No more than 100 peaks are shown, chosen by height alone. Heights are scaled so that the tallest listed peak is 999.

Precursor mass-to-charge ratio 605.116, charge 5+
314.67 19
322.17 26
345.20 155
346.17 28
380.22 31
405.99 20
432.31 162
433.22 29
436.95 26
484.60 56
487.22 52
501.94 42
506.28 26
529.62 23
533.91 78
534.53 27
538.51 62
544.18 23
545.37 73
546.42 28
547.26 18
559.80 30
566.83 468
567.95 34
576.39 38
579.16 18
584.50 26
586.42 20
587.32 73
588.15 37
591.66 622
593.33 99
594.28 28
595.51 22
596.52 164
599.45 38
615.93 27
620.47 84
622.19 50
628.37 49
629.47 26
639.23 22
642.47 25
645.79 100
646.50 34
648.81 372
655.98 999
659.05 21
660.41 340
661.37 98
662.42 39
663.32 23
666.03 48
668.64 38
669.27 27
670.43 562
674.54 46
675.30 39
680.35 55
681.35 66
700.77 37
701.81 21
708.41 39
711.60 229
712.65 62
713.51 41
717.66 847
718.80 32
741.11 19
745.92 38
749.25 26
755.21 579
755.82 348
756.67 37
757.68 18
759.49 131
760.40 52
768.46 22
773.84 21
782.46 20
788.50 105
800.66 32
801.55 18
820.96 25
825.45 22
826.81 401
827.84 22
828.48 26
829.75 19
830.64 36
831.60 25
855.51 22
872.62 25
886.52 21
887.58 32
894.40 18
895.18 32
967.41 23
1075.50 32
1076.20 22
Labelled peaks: y3+ (345.20), y4+ (432.31), y4+ 13C (433.22), y5+ (545.37), y5+ 13C (546.42), b17+++ (645.79), y6+ (660.41), y6+ 13C (661.37), b19+++ (717.66), b20+++ (755.21), y7+ (759.49), y7+ 13C (760.40), b21+++ (788.50), b22+++ (826.81), y8+ (872.62)
Match: ANFSHRPERPLTAQEEASQLVDLSGIR
Confidence: 0.99
Monoisotopic mass: 3020.5428 Da
Share of listed intensity explained: 33%
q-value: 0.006
Protein: ubiquitinyl hydrolase 1 (CHLRE_07g336200v5, A0A2K3DKA3)
Species: Chlamydomonas reinhardtii
Precursor neutral mass: 3020.544 Da
Stretches of unproven order: A1-A17, S18-Q19, G25-R27

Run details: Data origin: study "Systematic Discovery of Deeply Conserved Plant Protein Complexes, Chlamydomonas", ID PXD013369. The sample analysed here came from Chlamydomonas reinhardtii. Experimental condition: run type: fraction series; strain: UTEX 2337 (cell wall-less); material: whole cells; extract: nuclear extract (CelLytic PN kit); method: size exclusion fractionation (BioSep-SEC-s4000), Orbitrap Fusion; fraction: 27. The digesting enzyme was trypsin. Expect fragment mass errors of up to 0.5 m/z.